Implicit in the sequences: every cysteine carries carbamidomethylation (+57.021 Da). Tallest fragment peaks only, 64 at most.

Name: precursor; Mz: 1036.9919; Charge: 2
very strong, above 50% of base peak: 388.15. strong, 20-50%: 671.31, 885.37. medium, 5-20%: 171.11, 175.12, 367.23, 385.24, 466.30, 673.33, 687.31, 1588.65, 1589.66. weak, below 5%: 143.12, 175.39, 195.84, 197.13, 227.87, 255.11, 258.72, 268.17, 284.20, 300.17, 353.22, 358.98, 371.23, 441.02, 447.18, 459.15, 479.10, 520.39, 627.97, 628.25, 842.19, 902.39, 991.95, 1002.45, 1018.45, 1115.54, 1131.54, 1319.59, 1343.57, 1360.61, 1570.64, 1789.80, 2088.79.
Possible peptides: unidentified
Measured neutral mass: 2071.969 Da

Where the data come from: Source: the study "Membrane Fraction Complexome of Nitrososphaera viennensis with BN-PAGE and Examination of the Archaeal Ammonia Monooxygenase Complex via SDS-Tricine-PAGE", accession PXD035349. Sample origin: Nitrososphaera viennensis EN76. Conditions of this sample: strain: EN76; material: membrane fraction; medium: freshwater medium with ammonium chloride and pyruvate; setting: continuous bioreactor culture; extract: n-dodecyl-beta-D-maltoside solubilised membrane proteins, gel bands. Proteolytic enzyme: trypsin. Mass spectrometer: Q Exactive HF. Multiply charged fragments may be listed at their singly charged m/z, since the data were charge-deconvoluted.